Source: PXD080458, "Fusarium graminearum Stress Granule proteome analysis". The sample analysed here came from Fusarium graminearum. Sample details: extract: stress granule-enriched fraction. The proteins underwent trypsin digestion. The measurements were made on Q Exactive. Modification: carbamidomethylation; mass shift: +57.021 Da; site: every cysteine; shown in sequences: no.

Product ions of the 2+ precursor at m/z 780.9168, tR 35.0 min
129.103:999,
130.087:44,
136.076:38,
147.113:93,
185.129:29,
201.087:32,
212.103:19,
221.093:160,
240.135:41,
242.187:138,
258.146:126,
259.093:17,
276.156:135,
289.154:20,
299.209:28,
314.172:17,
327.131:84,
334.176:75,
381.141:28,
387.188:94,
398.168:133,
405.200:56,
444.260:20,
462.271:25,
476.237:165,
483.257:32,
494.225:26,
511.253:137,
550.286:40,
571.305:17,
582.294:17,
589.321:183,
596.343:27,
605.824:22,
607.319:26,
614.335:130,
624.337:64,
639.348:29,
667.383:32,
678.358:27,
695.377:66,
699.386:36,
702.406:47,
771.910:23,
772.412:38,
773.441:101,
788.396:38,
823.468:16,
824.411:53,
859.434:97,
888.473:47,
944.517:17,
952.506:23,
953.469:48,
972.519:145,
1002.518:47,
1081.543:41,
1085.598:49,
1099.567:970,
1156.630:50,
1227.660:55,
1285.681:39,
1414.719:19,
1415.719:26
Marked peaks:
129.103: y1-H2O
130.087: y1-NH3
136.076: imm Y
147.113: y1
185.129: internal AI
201.087: internal AE
212.103: internal PN
221.093: b2
242.187: internal LK
258.146: y2-H2O
259.093: internal EE
276.156: y2
299.209: internal GLK
314.172: internal LAE
327.131: internal PND
334.176: b3
387.188: y3-H2O
398.168: internal PNDA
405.200: y3
444.260: b4-H2O
462.271: b4
476.237: y4
511.253: internal PNDAI
550.286: y10++
571.305: y5-H2O
589.321: y5
605.824: y11-NH3++
614.335: y11++
624.337: internal PNDAIL
699.386: y13++
702.406: y6
771.910: parent-H2O++
772.412: parent-NH3++
773.441: y7
788.396: b7
859.434: b8
888.473: y8
944.517: a9
972.519: b9
1002.518: y9
1085.598: b10
1099.567: y10
1156.630: b11
1227.660: y11
1285.681: b12
1414.719: b13
1415.719: b13 isotope
Hits:
* YGLKPNDAILAEEK, probability 99%
Elemental formula: C70H113N17O23
Monoisotopic mass: 1559.8195 Da
Error: -0.3 ppm
Explained intensity: 90%
Organism: Gibberella zeae
Measured neutral mass: 1559.819 Da
Order not fixed by the main ion series: none